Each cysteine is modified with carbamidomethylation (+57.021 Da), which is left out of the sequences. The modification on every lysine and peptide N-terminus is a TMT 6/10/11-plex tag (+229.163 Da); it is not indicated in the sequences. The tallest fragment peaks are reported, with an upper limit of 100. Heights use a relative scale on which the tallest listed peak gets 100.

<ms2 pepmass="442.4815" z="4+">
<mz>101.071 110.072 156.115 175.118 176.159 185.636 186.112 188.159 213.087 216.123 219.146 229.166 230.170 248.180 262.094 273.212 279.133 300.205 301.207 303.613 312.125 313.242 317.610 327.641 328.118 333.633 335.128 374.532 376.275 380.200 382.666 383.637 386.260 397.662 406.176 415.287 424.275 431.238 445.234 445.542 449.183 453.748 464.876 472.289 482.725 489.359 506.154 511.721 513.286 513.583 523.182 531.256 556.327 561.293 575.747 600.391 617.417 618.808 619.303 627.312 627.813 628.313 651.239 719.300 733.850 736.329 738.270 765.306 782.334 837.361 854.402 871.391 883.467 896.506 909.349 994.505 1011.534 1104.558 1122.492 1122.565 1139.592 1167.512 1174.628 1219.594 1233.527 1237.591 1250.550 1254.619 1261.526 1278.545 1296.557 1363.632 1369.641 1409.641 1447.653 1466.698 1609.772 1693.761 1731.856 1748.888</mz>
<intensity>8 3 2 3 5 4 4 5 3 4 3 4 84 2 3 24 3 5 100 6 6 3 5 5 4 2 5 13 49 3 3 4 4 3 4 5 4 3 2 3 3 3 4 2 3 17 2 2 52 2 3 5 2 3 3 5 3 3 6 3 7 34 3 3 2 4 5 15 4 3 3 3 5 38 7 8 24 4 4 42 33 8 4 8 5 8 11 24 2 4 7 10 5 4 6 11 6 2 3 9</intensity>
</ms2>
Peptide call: APDDQDLQQLK and a calcium ion in place of two protons (+37.947 Da), position not fixed by the fragments (fairly confident)
Observed mass: 1765.897 Da
Matched peaks: 101.071 Q immonium, 213.087 PD internal, 230.170 tag ion, 273.212 a_1, 301.207 b_1, 376.275 y_1, 489.359 y_2, 513.286 b_3, 523.182 QD(ca)LQ internal, 561.293 y_7-H2O²⁺, 600.391 y_3-NH3, 617.417 y_3, 618.808 y_8-H2O²⁺, 619.303 y_8-NH3²⁺, 627.813 y_8²⁺, 628.313 b_4, 733.850 y_10²⁺, 909.349 b_6, 994.505 y_6-NH3, 1011.534 y_6, 1122.565 y_7-NH3, 1139.592 y_7, 1237.591 y_8-NH3, 1250.550 a_9, 1254.619 y_8, 1261.526 b_9-NH3, 1278.545 b_9, 1369.641 y_9, 1466.698 y_10

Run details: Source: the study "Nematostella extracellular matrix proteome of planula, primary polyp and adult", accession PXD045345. The sample was obtained from Nematostella vectensis. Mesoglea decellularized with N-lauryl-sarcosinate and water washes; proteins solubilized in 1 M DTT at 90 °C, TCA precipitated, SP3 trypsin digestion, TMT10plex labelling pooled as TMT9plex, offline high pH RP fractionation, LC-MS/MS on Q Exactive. Enzymatic digestion was performed using trypsin. Spectrometer: Q Exactive.